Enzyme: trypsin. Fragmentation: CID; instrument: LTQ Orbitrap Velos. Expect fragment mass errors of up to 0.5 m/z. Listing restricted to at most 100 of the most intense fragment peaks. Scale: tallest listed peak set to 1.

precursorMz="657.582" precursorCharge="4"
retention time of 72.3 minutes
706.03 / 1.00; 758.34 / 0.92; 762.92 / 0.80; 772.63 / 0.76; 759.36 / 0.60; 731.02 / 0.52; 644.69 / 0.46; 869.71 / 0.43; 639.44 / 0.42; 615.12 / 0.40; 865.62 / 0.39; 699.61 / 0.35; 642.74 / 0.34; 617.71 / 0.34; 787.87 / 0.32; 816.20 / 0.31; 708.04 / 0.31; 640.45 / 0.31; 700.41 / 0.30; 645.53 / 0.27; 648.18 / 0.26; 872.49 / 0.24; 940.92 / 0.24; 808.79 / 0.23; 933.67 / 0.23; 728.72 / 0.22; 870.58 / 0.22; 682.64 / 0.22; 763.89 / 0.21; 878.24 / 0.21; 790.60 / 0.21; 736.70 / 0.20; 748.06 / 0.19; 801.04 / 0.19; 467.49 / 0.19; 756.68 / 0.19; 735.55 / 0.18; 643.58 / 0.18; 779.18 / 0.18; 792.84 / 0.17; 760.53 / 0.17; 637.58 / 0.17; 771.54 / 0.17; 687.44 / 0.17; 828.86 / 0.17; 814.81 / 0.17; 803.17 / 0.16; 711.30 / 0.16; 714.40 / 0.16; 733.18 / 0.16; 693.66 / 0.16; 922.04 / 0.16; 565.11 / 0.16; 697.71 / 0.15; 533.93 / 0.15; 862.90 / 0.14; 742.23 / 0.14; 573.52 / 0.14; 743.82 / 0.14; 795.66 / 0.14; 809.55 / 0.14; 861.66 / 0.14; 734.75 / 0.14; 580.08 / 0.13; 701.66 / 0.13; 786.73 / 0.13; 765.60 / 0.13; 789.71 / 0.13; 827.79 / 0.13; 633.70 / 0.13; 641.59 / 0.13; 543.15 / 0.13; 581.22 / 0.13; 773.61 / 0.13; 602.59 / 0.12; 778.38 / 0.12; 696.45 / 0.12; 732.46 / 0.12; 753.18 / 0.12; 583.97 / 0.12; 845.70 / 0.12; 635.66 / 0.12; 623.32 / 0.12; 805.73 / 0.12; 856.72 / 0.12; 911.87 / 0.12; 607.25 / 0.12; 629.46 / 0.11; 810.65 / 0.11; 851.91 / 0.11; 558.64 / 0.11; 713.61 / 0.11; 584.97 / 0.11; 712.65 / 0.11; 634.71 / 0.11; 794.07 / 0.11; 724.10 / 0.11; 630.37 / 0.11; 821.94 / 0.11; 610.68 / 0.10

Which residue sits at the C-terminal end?
Lysine, K.

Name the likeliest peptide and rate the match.
ALMQAQLNTLEGEINELNNQQQK (high, 99%)

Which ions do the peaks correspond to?
y12++ = 708.04; y13++ = 772.63; y7 = 872.49

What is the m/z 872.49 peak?
The ion y7 accounts for m/z 872.49: the last 7 residues (LNNQQQK), charge 1+.